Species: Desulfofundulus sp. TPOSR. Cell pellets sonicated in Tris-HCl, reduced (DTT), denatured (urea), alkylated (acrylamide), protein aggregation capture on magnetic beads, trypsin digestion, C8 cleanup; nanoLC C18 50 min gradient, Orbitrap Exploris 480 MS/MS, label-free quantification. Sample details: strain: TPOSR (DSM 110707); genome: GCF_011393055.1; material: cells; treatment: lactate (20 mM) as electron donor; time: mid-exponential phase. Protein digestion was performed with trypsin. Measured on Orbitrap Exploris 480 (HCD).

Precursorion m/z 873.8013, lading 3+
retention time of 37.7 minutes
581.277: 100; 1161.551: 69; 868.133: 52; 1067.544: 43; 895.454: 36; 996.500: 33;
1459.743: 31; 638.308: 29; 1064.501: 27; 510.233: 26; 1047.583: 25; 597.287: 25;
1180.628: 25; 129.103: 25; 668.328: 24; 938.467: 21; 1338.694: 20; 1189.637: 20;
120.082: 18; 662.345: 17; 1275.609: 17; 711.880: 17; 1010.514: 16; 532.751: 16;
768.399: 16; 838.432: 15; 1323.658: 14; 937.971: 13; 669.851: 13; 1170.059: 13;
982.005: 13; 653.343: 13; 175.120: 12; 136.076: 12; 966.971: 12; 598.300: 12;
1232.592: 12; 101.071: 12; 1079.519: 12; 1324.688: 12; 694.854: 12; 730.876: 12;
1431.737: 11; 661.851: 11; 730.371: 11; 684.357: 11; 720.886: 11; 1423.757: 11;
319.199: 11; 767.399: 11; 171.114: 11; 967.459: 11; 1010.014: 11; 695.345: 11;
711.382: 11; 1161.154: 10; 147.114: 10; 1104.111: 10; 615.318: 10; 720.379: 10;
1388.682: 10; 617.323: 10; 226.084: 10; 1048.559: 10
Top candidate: QNGNLATERVGSIVLATGAVAYDATK
Confidence: 90%
Elemental formula: C112H187N33O39
Bond coverage: 11 of 25
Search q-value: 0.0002
Observed mass: 2618.382 Da
Marked peaks: y1 147.114; y3 319.199; y5 597.287; y6 668.328; y7 767.399; y8 838.432; y9 895.454; y10 996.500; y11 1067.544; y12 1180.628; b6 598.300; b14++ 720.379; y1-H2O 129.103; b2-NH3 226.084; b5-NH3 510.233; b6-NH3 581.277; b9-NH3 967.459; b13-NH3 1323.658; b13-H2O++ 661.851; b13-NH3++ 662.345; b14-H2O++ 711.382; b14-NH3++ 711.880; a1 101.071; precursor-NH3+++ 868.133; internal-AV 171.114; imm. Y 136.076; b14++ 13C 720.886